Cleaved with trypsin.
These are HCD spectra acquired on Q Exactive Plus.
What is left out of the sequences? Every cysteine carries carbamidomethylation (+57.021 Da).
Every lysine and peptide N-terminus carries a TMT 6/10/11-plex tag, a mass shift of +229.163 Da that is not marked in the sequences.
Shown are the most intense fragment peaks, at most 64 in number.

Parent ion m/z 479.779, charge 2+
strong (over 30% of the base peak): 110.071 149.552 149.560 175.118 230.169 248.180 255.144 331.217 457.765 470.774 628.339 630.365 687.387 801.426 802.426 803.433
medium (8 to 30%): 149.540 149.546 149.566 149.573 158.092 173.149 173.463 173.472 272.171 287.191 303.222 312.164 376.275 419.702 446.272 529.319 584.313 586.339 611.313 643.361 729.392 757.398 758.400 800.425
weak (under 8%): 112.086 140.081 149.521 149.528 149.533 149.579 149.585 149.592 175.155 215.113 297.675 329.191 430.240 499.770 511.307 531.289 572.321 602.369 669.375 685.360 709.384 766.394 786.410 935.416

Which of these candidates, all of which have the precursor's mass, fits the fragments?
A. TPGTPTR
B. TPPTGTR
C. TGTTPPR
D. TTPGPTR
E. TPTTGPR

Candidate E. b and y ions matched: 5 for A, 4 for B, 5 for C, 6 for D and 10 for E.

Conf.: very high, 99%
Ion assignments:
112.086 imm R-NH3
158.092 y(1)-NH3
175.118 y(1)
230.169 whole tag
255.144 y(2)-NH3
272.171 y(2)
303.222 a(1)
312.164 y(3)-NH3
329.191 y(3)
331.217 b(1)
430.240 y(4)
470.774 precursor-H2O^2
511.307 b(3)-H2O
529.319 b(3)
531.289 y(5)
602.369 a(4)
611.313 y(6)-NH3
628.339 y(6)
630.365 b(4)
669.375 b(5)-H2O
687.387 b(5)